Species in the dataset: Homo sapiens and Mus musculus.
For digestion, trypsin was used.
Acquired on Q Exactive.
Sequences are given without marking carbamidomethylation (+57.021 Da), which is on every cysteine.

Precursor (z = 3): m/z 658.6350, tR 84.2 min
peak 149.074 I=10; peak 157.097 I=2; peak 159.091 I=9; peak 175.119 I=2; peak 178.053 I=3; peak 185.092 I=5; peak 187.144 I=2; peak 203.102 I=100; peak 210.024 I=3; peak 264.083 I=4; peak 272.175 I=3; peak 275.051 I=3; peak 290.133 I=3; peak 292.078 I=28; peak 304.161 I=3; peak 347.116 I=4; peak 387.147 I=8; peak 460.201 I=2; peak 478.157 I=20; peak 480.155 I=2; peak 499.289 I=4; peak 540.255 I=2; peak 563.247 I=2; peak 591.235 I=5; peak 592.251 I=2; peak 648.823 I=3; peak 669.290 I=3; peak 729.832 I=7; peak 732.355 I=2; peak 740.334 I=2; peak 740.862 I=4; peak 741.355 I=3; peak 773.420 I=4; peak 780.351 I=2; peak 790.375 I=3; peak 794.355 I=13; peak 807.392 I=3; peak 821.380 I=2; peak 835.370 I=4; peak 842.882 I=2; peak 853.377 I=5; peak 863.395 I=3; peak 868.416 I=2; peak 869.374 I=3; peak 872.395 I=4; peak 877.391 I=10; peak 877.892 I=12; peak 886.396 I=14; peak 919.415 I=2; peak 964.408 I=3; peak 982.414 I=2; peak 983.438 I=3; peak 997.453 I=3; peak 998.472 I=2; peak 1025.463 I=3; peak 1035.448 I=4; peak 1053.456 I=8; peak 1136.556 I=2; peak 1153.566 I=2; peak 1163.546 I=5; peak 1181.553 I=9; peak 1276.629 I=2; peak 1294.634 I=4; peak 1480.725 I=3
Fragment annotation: 203.102 is y2 +PS, 290.133 is y3 +S, 292.078 is b2 +MC, 478.157 is b3 +W, 591.235 is b4 +L, 790.375 is b6 +KA, 919.415 is b7 +E, 729.832 is b13++, 794.355 is b14++ +E, 842.882 is b15++ +P, 886.396 is b16++ +S, 185.092 is y2-H2O, 877.391 is b16-H2O++, 264.083 is a2, 563.247 is a4, 347.116 is int(CW), 460.201 is int(CWL), 159.091 is imm W, 877.892 is b16-H2O++ 13C
Top candidate: MCWLKAEGPGRGDEPSPS
Match confidence: high
Modifications: only the fixed ones
Theoretical neutral mass: 1972.8771 Da
Precursor mass error: +3.1 ppm
Explained intensity: 62%
Species: Homo sapiens
Residues the ladder does not order: M1-C2, K5-A6, G8-D13, P17-S18